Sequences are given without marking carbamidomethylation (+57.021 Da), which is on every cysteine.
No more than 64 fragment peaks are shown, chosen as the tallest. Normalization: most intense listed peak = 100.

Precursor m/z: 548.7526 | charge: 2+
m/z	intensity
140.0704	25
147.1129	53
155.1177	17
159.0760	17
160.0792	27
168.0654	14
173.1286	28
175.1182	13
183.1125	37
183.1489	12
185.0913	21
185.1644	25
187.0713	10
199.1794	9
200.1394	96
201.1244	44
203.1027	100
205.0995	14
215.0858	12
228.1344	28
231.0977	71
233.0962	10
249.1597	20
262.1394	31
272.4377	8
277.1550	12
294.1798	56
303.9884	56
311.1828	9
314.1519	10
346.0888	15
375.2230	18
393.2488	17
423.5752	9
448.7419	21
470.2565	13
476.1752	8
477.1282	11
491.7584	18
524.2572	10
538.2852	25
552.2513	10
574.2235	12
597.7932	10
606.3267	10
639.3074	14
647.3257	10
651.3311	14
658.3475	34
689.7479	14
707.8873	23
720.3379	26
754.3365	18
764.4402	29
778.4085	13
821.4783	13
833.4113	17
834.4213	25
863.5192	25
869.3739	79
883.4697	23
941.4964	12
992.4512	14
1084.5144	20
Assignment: NLDDDMVFK
P(correct): 99%
Alternatives: nothing close
Modifications: none
Molecular formula: C47H73N11O17S
Precursor error: -0.0 ppm
Matched intensity: 26%
Cleavages seen: 6 of 8
Protein match: Pro-MCH (PMCH, A1Z2Z3)
Precursor neutral mass: 1095.491 Da
Residues whose order the peaks leave open: N1-L2, D5-M6
Peak labels: 147.1129 = y1, 200.1394 = a2, 228.1344 = b2, 277.1550 = y2-17, 294.1798 = y2, 346.0888 = int(DDD), 393.2488 = y3, 477.1282 = int(DDDM), 639.3074 = y5, 754.3365 = y6, 869.3739 = y7

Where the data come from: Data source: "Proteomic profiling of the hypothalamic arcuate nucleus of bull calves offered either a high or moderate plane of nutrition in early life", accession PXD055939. Species of origin: Bos taurus. Experimental condition: material: hypothalamic arcuate nucleus. The sample was digested using trypsin. Spectra were recorded on Q Exactive HF using HCD fragmentation.